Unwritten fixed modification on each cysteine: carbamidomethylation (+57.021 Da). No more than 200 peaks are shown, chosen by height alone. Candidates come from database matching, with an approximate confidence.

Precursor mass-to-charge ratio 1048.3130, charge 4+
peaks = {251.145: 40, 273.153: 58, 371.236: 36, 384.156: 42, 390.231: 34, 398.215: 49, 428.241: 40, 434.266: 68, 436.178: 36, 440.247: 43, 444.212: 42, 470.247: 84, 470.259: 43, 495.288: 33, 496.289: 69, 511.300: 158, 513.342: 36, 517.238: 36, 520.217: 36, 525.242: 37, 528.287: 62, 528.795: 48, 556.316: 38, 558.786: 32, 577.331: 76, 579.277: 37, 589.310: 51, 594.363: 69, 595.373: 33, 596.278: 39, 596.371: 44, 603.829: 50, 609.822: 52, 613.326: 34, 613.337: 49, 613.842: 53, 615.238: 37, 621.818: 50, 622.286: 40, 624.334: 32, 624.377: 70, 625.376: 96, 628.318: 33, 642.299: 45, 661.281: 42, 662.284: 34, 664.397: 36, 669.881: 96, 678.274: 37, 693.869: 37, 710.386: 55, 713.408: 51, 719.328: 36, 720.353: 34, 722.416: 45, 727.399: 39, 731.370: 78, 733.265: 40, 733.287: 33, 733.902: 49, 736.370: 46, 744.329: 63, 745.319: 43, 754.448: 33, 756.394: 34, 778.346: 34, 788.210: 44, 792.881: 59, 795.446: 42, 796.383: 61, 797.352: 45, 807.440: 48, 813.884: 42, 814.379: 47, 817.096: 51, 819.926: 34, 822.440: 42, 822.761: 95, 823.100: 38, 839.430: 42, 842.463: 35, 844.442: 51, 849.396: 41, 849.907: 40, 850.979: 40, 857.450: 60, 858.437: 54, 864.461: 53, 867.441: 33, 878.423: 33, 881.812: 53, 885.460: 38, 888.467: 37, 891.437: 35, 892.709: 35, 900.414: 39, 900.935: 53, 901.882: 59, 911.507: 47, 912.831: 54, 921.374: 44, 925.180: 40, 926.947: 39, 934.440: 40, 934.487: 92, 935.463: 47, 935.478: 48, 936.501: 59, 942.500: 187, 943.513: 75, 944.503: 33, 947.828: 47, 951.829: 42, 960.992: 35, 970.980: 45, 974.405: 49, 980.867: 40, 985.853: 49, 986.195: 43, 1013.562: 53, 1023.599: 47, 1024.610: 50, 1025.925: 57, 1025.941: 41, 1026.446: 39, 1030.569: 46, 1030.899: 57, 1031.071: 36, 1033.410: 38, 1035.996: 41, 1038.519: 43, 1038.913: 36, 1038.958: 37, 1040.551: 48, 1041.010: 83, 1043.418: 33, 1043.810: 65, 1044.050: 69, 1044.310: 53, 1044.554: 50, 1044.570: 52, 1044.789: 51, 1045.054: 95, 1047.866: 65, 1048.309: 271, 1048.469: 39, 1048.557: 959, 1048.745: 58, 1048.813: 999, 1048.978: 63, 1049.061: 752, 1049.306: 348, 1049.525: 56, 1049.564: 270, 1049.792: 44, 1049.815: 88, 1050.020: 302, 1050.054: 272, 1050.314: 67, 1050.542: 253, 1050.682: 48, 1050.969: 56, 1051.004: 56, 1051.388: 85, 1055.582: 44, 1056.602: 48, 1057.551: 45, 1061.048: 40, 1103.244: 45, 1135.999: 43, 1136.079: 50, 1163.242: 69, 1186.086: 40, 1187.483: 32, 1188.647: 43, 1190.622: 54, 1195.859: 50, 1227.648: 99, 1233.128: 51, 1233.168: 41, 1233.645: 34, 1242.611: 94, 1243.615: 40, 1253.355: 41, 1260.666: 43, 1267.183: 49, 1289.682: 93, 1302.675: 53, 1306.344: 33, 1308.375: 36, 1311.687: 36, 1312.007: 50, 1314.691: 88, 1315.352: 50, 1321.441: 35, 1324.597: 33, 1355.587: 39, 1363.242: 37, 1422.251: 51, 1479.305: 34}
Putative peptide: HLFLIQTGISNLEFIPVHNLENLESLYLGSNHISSIK
Probability: 0.90
Theoretical neutral mass: 4189.2212 Da
Share of listed intensity explained: 34%
Cleavages seen: 15 of 36
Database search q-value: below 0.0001
Protein match: CD180 antigen (CD180, Q99467)
Position in protein: 129-165
Taxon: Homo sapiens
Order taken from the database: H1-L2, Q6-I9, S10-L12, I15-H18, N19-L23, E24-L26, S30-I33, S34-K37
Fragment annotation:
m/z 251.145: b2
m/z 398.215: b3
m/z 434.266: y4
m/z 470.259: internal-LENL
m/z 511.300: b4
m/z 528.287: y10^2+
m/z 603.829: b11-H2O^2+
m/z 609.822: y11^2+
m/z 624.377: b5
m/z 733.902: b13^2+
m/z 807.440: b14^2+
m/z 822.440: y15-NH3^2+
m/z 881.812: b23^3+
m/z 885.460: y8
m/z 942.500: y9
m/z 951.829: y25^3+
m/z 1023.599: b9
m/z 1024.610: b9 M+1
m/z 1030.569: b18^2+
m/z 1031.071: b18^2+ M+1
m/z 1043.810: parent-H2O^4+
m/z 1044.050: parent-NH3^4+
m/z 1044.310: parent-NH3^4+ M+1
m/z 1044.554: parent-NH3^4+ M+2
m/z 1044.570: parent-NH3^4+ M+2
m/z 1048.309: parent^4+
m/z 1048.557: parent^4+ M+1
m/z 1048.813: parent^4+ M+2
m/z 1049.061: parent^4+ M+3
m/z 1055.582: y10
m/z 1057.551: y19-NH3^2+
m/z 1314.691: y12-NH3

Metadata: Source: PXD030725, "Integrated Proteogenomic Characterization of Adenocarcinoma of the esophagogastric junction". The sample derives from Homo sapiens. Sample details: material: esophagogastric junction tissue. Enzyme used for proteolysis: trypsin. The mass spectrometer used for acquisition was autoflex.